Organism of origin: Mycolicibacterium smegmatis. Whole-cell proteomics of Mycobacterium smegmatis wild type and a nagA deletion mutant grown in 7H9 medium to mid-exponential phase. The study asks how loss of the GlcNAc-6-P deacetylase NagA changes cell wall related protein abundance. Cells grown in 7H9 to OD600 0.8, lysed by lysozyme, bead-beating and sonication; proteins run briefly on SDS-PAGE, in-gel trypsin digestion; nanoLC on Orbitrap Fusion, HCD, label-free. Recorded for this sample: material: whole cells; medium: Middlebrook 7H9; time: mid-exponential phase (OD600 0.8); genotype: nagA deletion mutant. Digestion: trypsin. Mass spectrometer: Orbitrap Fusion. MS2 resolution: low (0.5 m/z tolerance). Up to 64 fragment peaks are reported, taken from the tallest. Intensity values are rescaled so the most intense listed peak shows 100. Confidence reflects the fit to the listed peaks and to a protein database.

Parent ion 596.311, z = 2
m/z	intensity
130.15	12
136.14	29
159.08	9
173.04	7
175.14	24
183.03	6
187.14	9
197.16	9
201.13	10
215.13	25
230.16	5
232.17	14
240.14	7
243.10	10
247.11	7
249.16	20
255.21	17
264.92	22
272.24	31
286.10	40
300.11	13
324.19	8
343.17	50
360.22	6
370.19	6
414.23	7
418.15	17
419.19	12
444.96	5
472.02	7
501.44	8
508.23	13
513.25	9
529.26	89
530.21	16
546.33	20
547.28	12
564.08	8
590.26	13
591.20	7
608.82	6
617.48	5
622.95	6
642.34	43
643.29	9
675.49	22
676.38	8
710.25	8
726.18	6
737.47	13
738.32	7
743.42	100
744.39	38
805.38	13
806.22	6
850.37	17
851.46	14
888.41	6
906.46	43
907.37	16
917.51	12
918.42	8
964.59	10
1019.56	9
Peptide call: GDLYTLWAPR
Confidence: confident, 99%
Other contenders: none close
Cleavages seen: 8 of 9; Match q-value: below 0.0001; Organism: Mycolicibacterium smegmatis; Measured neutral mass: 1190.607 Da; Order taken from the database: G1-D2
Identified fragments: immonium Y 136.14; immonium W 159.08; b2 173.04; y1 175.14; y2-NH3 255.21; y2 272.24; b3 286.10; y3 343.17; y4 529.26; y4 M+1 530.21; y5 642.34; y5 M+1 643.29; y6 743.42; y6 M+1 744.39; y7-H2O 888.41; y7 906.46; y7 M+1 907.37; y8 1019.56